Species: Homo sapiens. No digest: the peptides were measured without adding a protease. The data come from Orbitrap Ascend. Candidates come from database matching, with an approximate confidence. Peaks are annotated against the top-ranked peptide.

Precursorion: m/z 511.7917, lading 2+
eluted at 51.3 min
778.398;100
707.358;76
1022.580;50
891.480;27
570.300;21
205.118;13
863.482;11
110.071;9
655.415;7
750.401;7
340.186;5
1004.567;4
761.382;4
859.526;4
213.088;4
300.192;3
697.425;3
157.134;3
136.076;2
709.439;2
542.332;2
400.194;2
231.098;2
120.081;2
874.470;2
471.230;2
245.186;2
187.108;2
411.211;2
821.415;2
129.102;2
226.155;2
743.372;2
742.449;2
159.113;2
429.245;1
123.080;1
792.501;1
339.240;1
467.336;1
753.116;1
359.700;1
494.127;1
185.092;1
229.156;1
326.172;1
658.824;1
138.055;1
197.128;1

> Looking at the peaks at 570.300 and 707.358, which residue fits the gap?
The distance between the peaks is 137.058, which fits the residue mass of histidine (H), 137.059.

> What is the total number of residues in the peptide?
It contains 9 residues.

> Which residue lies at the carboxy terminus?
The residue is leucine or isoleucine (L/I).

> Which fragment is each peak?
  110.071 Imm-H
  245.186 y2
  400.194 b3
  471.230 b4
  570.300 b5
  707.358 b6
  750.401 a7
  778.398 b7
  863.482 a8
  891.480 b8
  1022.580 precursor

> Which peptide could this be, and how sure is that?
* RQDAVHAIL, probability 0.99

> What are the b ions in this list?
b3, b4, b5, b6, b7 and b8.

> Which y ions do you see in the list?
y2.

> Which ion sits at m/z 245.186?
The peak at m/z 245.186 is the ion y2, which here means the last 2 residues (IL), charge 1+.